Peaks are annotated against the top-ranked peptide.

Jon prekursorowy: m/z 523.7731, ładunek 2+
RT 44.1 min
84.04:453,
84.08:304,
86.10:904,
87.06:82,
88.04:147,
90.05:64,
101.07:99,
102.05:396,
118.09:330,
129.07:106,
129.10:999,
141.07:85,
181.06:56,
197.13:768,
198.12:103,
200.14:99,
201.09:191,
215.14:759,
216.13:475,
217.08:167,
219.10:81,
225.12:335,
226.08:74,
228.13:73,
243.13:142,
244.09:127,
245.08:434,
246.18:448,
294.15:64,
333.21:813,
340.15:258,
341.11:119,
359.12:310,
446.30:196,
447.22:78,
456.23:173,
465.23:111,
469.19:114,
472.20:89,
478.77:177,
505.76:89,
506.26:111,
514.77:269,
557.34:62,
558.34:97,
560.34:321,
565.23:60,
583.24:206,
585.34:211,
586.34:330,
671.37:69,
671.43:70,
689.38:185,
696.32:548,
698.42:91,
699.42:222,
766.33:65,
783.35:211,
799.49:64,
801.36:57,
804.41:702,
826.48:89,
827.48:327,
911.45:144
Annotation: y1 at 118.09; y2 at 246.18; y3 at 333.21; y4 at 446.30; y5 at 560.34; y6 at 689.38; y7 at 804.41; b2 at 243.13; b7 at 801.36; b8++ at 465.23; y6-H2O at 671.37; b2-H2O at 225.12; b3-H2O at 340.15; b4-H2O at 469.19; b5-H2O at 583.24; b6-H2O at 696.32; b7-H2O at 783.35; b8-H2O at 911.45; b8-H2O++ at 456.23; a1 at 102.05; a2 at 215.14; prec-H2O++ at 514.77; int(SK-H2O) at 198.12; int(NI-CO) at 200.14; int(SK) at 216.13; int(DE-CO) at 217.08; int(EN-H2O) at 226.08; int(NI) at 228.13; int(EN) at 244.09; int(DE) at 245.08; int(DEN-H2O) at 341.11; int(DEN) at 359.12; int(LDEN) at 472.20; E-H2O immonium at 84.04; K-NH3 immonium at 84.08; L/I immonium at 86.10; N immonium at 87.06; D immonium at 88.04
Assignment: ELDENISKV (confident, 99%)
Modifications: none
Theoretical neutral mass: 1045.5292 Da
Error: +2.4 ppm
Matched intensity: 70%
Bond coverage: 7 of 8
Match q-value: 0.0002
From protein: Probable helicase senataxin (SETX, Q7Z333)
Protein positions: 2111-2119
Species: Homo sapiens
Measured neutral mass: 1045.532 Da

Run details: The biological material was derived from Homo sapiens. Sample details: run type: fraction series; strain: SK-N-MC expressing HLA-A*02:01; material: cells; health: Ewing sarcoma; treatment: interferon gamma; dose: 100 IU/mL; time: 24 h; extract: HLA class I peptides (bb7.2 immunoprecipitation); fraction: 4. Proteolytic digestion was not part of the sample preparation. Fragmentation by HCD; spectra measured on Orbitrap Fusion.